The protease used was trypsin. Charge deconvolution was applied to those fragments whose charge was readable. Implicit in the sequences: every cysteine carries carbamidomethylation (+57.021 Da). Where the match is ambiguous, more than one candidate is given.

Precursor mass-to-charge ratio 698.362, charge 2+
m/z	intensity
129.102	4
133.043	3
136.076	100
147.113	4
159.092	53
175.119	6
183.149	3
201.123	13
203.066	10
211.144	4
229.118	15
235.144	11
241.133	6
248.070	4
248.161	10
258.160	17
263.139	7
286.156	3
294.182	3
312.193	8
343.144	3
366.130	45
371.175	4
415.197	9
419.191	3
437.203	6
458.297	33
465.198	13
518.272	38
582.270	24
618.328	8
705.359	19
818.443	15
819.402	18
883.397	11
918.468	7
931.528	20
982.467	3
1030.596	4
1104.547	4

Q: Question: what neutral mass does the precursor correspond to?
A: By the relation M = (m/z − 1.00728) × 2, M is 1394.709 Da.

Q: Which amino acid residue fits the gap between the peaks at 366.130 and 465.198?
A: The gap comes to 99.068. The residue that fits is valine (V), residue mass 99.068.

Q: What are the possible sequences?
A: SDYVILSCPLTK, 99%

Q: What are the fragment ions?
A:
| m/z | ion |
|---|---|
| 129.102 | y1-H2O |
| 133.043 | C(cam) immonium |
| 136.076 | Y immonium |
| 147.113 | y1 |
| 183.149 | internal PL-CO |
| 201.123 | internal LS |
| 203.066 | b2 |
| 211.144 | internal PL |
| 235.144 | internal YV-CO |
| 248.070 | internal SC |
| 248.161 | y2 |
| 263.139 | internal YV |
| 294.182 | internal PLT-H2O |
| 312.193 | internal PLT |
| 366.130 | b3 |
| 371.175 | internal CPL |
| 437.203 | a4 |
| 458.297 | y4 |
| 465.198 | b4 |
| 618.328 | y5 |
| 705.359 | y6 |
| 818.443 | y7 |
| 931.528 | y8 |
| 1030.596 | y9 |